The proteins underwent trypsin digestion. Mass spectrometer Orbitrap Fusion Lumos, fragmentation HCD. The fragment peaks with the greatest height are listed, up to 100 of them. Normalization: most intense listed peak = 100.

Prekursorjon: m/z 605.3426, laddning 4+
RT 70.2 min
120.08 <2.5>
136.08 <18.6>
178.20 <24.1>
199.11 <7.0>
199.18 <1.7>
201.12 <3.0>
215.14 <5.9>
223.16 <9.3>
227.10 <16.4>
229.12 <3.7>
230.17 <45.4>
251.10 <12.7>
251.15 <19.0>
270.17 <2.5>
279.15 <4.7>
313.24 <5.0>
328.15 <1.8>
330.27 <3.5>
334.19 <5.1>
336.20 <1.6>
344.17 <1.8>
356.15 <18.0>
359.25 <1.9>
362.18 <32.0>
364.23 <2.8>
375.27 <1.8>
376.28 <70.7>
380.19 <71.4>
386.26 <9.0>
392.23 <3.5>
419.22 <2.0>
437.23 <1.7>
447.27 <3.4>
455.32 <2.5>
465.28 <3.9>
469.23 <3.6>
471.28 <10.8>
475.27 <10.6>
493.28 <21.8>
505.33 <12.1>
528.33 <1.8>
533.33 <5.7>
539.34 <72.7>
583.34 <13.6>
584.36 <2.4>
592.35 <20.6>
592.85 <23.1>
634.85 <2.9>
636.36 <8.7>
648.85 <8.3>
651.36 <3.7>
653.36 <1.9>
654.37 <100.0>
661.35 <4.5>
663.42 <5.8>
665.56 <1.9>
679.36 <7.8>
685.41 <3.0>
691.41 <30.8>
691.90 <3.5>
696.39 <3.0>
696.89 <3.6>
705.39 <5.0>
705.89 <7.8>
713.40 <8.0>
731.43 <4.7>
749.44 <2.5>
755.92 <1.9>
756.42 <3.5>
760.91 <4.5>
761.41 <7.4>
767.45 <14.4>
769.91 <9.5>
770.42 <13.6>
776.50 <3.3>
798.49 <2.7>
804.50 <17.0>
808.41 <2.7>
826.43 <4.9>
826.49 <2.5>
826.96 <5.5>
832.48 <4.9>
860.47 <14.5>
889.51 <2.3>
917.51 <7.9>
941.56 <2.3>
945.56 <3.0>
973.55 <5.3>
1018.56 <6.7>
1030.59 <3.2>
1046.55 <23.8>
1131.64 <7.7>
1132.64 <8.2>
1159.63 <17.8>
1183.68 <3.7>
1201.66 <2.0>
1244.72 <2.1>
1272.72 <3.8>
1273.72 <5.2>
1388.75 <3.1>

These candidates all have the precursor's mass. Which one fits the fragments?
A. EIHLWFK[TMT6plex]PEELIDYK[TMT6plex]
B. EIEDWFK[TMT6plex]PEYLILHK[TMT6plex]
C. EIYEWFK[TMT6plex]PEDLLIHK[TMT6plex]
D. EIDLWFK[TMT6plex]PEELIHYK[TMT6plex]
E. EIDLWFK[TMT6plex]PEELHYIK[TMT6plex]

Option: A; peptide: EIHLWFK[TMT6plex]PEELIDYK[TMT6plex]. Matched b and y ions stand at 13 for A, 1 for B, 1 for C, 3 for D and 1 for E.

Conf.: confident, 99%
Fragment annotation: 120.08 [imm. F], 136.08 [imm. Y], 199.11 [internal-PE-CO], 201.12 [internal-ID-CO], 215.14 [a2], 223.16 [internal-IH-CO], 227.10 [internal-PE], 229.12 [internal-ID], 230.17 [intact tag], 251.15 [internal-IH], 270.17 [y2++], 356.15 [internal-PEE], 359.25 [y1-NH3], 362.18 [b3-H2O], 364.23 [internal-IHL], 376.28 [y1], 380.19 [b3], 437.23 [internal-HLW], 455.32 [internal-K[TMT6plex]P], 465.28 [a4], 469.23 [internal-PEEL], 475.27 [b4-H2O], 493.28 [b4], 505.33 [internal-FK[TMT6plex]], 539.34 [y2], 583.34 [b7-H2O++], 584.36 [internal-K[TMT6plex]PE], 592.35 [b7++], 592.85 [b7++ isotope], 636.36 [y3-H2O], 651.36 [a5], 654.37 [y3], 661.35 [b5-H2O], 679.36 [b5], 691.41 [internal-WFK[TMT6plex]], 696.39 [b9-H2O++], 696.89 [b9-H2O++ isotope], 705.39 [b9++], 705.89 [b9++ isotope], 713.40 [internal-K[TMT6plex]PEE], 731.43 [internal-FK[TMT6plex]PE], 749.44 [y4-H2O], 760.91 [b10-H2O++], 761.41 [b10-H2O++ isotope], 767.45 [y4], 769.91 [b10++], 770.42 [b10++ isotope], 804.50 [internal-LWFK[TMT6plex]], 808.41 [b6-H2O], 826.43 [b6], 1183.68 [b7]